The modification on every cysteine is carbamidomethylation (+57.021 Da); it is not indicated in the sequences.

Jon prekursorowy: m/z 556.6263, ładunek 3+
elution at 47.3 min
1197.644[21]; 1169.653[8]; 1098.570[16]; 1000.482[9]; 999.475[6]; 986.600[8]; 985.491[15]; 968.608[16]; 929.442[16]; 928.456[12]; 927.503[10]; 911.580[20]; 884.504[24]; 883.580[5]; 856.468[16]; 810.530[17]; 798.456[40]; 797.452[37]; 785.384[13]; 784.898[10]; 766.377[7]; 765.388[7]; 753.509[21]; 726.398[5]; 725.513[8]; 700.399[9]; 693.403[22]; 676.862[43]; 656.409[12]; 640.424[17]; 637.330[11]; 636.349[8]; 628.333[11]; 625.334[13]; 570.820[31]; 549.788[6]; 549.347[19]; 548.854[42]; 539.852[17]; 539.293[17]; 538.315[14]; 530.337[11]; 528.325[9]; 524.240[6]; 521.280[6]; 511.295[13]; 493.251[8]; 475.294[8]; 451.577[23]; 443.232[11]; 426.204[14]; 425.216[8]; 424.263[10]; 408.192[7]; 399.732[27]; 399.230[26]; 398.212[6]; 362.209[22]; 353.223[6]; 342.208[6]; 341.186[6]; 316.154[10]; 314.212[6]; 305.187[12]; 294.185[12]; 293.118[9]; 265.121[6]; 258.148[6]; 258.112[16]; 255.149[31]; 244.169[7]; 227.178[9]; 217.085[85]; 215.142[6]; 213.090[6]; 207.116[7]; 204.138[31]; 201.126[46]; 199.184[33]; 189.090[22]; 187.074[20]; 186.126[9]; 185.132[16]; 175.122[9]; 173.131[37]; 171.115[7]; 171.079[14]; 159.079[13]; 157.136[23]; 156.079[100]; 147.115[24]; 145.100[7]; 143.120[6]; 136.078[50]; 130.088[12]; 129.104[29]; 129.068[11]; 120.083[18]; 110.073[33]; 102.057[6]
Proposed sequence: TDVPDFRPGDTVIVH
How sure: near certain, 99%
Next best: nothing close
Molecular formula: C74H114N20O24
Monoisotopic mass: 1666.8315 Da
Intensity explained: 26%
Cleavages seen: 7 of 14
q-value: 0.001
Protein match: Large ribosomal subunit protein bL19 (rplS, A0A1D2L9U0)
Position in protein: 14-28
Termini: one end was not made by the enzyme
Residues the ladder does not order: T1-D2, F6-G9, D10-I13
Peak annotations: imm H 110.073; imm F 120.083; y1 156.079; a2 189.090; b2 217.085; y2 255.149; TVI internal 314.212; b3 316.154; y12(3+) 451.577; b9(2+) 493.251; y10(2+) 570.820; y11(2+) 628.333; y12(2+) 676.862; y13(2+) 726.398; b9 985.491

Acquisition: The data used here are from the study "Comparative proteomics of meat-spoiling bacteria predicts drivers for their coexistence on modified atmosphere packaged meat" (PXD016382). Experimental condition: material: bacterial cells; medium: meat simulation medium; time: exponential growth phase. The enzyme used for digestion was trypsin. MS instrument: Q Exactive HF-X | fragmentation: HCD.